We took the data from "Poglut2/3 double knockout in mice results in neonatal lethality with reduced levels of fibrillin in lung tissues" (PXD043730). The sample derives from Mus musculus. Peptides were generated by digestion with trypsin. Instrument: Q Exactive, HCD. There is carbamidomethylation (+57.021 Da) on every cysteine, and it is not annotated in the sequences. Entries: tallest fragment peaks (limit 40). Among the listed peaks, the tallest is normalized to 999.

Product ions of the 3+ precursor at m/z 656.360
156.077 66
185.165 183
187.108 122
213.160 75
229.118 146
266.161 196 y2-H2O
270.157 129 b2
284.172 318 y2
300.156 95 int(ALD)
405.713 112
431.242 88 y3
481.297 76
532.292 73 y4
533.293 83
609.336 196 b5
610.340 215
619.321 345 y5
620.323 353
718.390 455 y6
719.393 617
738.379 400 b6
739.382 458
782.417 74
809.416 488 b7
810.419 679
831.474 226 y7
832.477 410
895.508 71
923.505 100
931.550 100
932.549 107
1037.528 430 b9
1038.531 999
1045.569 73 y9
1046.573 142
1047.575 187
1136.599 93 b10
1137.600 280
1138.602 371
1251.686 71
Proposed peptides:
- (+42.01)-ARPLEEALDVIVSTFHK (prob. 99%)
PTMs: acetylation on the N-terminus
Calculated mass: 1966.0524 Da
Bond coverage: 12 of 16
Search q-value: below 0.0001
Protein match: Protein S100-A4 (S100a4, P07091)
Organism: Mus musculus
Precursor neutral mass: 1966.058 Da
Order not fixed by the main ion series: A1-R2, P3-E5, H16-K17